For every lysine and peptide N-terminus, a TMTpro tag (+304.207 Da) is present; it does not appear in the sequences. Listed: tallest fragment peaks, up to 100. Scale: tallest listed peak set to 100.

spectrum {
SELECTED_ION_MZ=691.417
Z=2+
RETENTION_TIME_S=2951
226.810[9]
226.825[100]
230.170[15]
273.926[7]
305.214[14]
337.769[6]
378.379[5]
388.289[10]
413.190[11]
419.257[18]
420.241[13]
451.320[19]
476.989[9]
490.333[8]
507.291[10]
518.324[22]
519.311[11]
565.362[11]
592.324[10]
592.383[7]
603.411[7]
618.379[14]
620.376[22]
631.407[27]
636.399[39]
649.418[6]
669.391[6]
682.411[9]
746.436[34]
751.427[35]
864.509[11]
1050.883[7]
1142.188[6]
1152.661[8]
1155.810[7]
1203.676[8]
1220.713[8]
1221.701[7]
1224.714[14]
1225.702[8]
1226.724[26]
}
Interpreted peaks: y3 at 636.399, y4 at 751.427, b4 at 746.436, b3 at 631.407, b2 at 518.324, y1 at 451.320, b1 at 419.257, tag ion at 305.214, y2 at 565.362, y5 at 864.509, precursor-H2O 2+ at 682.411, a2 at 490.333, a3 at 603.411
Candidate sequences: {"NVLN(+0.98)ANK": 0.99}
Mods: deamidation on N4
Molecular formula: C48[13C]14H106N12[15N]4O18
Explained intensity: 41%
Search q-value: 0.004
From protein: Microtubule binding protein (Bd1167, Q6MNS1)
Stretches of unproven order: none

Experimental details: The protease here was trypsin. The experiment used Orbitrap Fusion Lumos as its mass spectrometer.